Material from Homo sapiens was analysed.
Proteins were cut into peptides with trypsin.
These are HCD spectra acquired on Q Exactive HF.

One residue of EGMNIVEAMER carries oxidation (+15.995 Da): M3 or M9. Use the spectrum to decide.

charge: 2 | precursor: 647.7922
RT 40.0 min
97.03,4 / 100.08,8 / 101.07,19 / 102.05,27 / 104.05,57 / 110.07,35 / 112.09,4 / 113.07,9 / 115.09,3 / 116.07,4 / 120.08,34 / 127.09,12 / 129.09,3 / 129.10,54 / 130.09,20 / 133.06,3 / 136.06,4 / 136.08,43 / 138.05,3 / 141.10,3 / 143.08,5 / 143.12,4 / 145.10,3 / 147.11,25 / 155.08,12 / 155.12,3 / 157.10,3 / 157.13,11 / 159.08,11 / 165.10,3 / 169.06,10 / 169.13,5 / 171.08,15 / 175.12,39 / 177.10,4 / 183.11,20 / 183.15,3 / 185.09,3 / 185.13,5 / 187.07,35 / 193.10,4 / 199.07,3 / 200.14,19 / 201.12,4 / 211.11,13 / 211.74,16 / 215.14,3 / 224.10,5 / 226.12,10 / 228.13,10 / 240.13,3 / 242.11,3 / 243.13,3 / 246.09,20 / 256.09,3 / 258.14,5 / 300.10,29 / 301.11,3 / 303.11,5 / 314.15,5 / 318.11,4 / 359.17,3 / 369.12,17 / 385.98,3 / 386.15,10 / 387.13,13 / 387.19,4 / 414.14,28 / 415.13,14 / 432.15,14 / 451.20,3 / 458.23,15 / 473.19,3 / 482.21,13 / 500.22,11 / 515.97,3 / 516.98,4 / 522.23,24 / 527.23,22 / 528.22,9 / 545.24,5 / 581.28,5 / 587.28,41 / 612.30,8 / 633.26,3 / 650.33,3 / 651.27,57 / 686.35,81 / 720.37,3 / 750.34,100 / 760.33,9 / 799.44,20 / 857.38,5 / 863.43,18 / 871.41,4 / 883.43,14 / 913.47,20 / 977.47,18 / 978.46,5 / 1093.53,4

So it is M9: EGMNIVEAM[Oxidation]ER. Agreement with y4 at 522.23, y5 at 651.27 and y6 at 750.34 is found for M9 but not for M3.

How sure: confident, 99%
Ions assigned:
| m/z | ion |
|---|---|
| 175.12 | y1 |
| 451.20 | y3 |
| 522.23 | y4 |
| 651.27 | y5 |
| 750.34 | y6 |
| 863.43 | y7 |
| 977.47 | y8 |
| 187.07 | b2 |
| 318.11 | b3 |
| 432.15 | b4 |
| 545.24 | b5 |
| 387.19 | y3-CH4SO |
| 458.23 | y4-CH4SO |
| 587.28 | y5-CH4SO |
| 633.26 | y5-H2O |
| 686.35 | y6-CH4SO |
| 913.47 | y8-CH4SO |
| 169.06 | b2-H2O |
| 300.10 | b3-H2O |
| 414.14 | b4-H2O |
| 415.13 | b4-NH3 |
| 527.23 | b5-H2O |
| 102.05 | a1 |
| 159.08 | a2 |
| 303.11 | internal GMN |
| 359.17 | internal MNI |
| 104.05 | immonium M |
| 112.09 | immonium R-NH3 |